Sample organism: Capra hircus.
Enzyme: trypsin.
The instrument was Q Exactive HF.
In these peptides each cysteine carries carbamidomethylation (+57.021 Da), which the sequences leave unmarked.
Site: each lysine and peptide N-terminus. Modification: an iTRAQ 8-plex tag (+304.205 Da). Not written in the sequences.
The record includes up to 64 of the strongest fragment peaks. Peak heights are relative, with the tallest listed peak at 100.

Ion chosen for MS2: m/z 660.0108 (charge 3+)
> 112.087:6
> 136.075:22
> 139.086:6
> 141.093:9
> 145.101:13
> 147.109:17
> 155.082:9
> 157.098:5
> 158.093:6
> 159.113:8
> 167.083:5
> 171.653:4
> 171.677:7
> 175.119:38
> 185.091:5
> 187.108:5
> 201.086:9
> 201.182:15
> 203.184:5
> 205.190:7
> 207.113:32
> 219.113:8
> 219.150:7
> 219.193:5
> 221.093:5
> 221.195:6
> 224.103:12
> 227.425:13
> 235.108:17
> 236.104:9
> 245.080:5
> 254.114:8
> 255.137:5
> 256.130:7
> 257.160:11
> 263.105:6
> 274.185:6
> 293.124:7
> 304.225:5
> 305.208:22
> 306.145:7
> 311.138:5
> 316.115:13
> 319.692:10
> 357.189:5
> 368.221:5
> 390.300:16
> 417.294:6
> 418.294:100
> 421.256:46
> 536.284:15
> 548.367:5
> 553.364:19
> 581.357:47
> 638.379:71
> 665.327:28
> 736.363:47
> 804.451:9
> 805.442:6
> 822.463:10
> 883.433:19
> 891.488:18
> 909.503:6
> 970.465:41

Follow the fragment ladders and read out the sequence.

At charge 3+, a precursor m/z of 660.0108 gives a neutral mass of 1977.011 Da.

Series: y; read from: C-terminus; start: water plus a proton (19.018):
y1 175.119: +156.101 = R
y2 274.185: +99.066 = V
y3 421.256: +147.071 = F
y4 536.284: +115.028 = D
y5 665.327: +129.043 = E
y6 736.363: +71.036 = A
y7 883.433: +147.070 = F
y8 970.465: +87.032 = S
From the last y ion to the whole peptide (MH+): 1007.55 = a stretch of undetermined residues

Start at 1.007 (a proton) and follow the b series from the N-terminus:
b1 418.294: +417.287 = L/I with the terminal +304.21
b2 581.357: +163.063 = Y
b3 638.379: +57.022 = G
b5 822.463: +184.084 = a gap, perhaps P + S
b6 909.503: +87.040 = S

Given the precursor mass, the b ion at 909.503 and the y ion at 970.465 break bonds that are 99.06 apart: V

Partial sequence: LYG<gap 184.084>SVSFAEDFVR. Mass does not tell L from I, so L stands for either.

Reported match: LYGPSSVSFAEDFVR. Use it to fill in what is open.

184.084 Da is PS, whose residues add up to 184.085.
The whole peptide comes to 1977.015 Da, against 1977.011 measured.

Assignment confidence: very high, 99%
What each peak is: 112.087: Imm-R-NH3 | 136.075: Imm-Y | 155.082: int. GP | 157.098: int. PS-CO | 158.093: y_1-NH3 | 159.113: int. SV-CO | 167.083: int. PS-H2O | 175.119: y_1 | 185.091: int. PS | 187.108: int. SV | 201.086: int. AE | 207.113: int. SF-CO | 219.113: int. FA | 221.093: int. YG | 235.108: int. SF | 257.160: y_2-NH3 | 263.105: int. DF | 274.185: y_2 | 306.145: int. SFA | 316.115: int. AED | 390.300: a_1 | 418.294: b_1 | 421.256: y_3 | 536.284: y_4 | 553.364: a_2 | 581.357: b_2 | 638.379: b_3 | 665.327: y_5 | 736.363: y_6 | 804.451: b_5-H2O | 822.463: b_5 | 883.433: y_7 | 891.488: b_6-H2O | 909.503: b_6 | 970.465: y_8